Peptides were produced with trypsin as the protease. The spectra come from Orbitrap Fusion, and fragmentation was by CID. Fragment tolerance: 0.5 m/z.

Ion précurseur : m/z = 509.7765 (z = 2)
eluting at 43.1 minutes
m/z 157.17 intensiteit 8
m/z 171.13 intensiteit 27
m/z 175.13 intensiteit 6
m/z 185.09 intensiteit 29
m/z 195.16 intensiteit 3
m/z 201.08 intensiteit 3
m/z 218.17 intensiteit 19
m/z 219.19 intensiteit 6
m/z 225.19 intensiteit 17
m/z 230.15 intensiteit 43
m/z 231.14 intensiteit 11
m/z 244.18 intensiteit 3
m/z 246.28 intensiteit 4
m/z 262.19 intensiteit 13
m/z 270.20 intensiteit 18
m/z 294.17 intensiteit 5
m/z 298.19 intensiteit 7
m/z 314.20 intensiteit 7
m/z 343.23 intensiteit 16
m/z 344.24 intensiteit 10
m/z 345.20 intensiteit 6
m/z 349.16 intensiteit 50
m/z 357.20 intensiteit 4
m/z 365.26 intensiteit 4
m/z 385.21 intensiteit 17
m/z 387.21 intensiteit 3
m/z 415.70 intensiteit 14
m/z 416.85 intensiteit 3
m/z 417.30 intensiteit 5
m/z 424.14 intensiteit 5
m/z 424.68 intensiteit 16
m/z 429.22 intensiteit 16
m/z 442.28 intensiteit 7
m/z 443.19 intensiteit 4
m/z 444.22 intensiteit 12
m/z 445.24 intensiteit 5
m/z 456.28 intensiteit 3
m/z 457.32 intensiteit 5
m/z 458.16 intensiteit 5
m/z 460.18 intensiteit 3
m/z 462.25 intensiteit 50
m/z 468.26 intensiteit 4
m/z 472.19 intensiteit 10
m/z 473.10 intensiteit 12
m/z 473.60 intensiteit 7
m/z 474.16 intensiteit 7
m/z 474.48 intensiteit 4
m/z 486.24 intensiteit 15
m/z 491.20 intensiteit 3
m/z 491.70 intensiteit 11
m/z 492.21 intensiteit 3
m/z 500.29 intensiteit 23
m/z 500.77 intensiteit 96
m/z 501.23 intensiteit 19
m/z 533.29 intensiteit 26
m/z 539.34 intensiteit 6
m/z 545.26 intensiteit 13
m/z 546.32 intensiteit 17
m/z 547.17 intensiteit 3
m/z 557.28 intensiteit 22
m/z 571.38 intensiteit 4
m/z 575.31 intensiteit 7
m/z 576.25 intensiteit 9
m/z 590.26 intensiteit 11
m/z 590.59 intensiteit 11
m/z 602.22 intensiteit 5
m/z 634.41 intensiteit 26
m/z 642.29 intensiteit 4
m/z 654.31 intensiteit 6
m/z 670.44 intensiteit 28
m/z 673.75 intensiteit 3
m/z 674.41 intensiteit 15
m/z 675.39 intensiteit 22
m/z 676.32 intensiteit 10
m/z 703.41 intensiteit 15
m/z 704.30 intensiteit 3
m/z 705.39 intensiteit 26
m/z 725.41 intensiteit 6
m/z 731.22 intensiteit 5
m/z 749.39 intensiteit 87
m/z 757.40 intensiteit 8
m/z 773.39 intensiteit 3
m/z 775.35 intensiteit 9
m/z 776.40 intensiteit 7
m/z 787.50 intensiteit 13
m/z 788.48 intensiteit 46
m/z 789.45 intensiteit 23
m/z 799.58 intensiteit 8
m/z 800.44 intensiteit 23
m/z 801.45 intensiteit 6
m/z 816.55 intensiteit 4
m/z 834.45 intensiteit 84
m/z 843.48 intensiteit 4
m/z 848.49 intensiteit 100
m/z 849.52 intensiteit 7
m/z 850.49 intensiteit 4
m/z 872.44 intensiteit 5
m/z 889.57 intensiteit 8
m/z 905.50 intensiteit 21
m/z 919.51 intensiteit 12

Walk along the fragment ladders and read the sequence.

At charge 2+, a precursor m/z of 509.7765 gives a neutral mass of 1017.538 Da.

y ladder from the C-terminus, baseline water + proton = 19.018:
y1 175.13: +156.11 = R
y2 262.19: +87.06 = S
y3 349.16: +86.97 = S
y4 462.25: +113.09 = L/I
y5 533.29: +71.04 = A
y6 634.41: +101.12 = T
y7 749.39: +114.98 = D
y8 848.49: +99.10 = V
y9 919.51: +71.02 = A
MH+ minus the last y ion: 99.04 = V

b ladder from the N-terminus, baseline proton = 1.007:
b2 171.13: +170.12 = perhaps A + V, or G + L/I (order unknown)
b3 270.20: +99.07 = V
b4 385.21: +115.01 = D
b5 486.24: +101.03 = T
b6 557.28: +71.04 = A
b7 670.44: +113.16 = L/I
b8 757.40: +86.96 = S
Between the last b ion and the whole peptide (MH+ - H2O): 243.14 = perhaps D + K/Q, or E + N, or G + W, or R + S (order unknown)

We match the spectrum to VAVDTALSSR, calculated mass 1017.545 Da. The mass differences alone cannot distinguish L from I.

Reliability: 99%
Assigned peaks: y1-H2O (157.17); b2 (171.13); y1 (175.13); y2-H2O (244.18); y2 (262.19); b3 (270.20); y3 (349.16); a4 (357.20); b4 (385.21); y4-H2O (444.22); y4 (462.25); b5-H2O (468.26); b5 (486.24); parent-H2O++ (500.77); y5 (533.29); b6-H2O (539.34); b6 (557.28); y6 (634.41); b7 (670.44); y7 (749.39); b8 (757.40); y8 (848.49); y8 iso1 (849.52); y9 (919.51)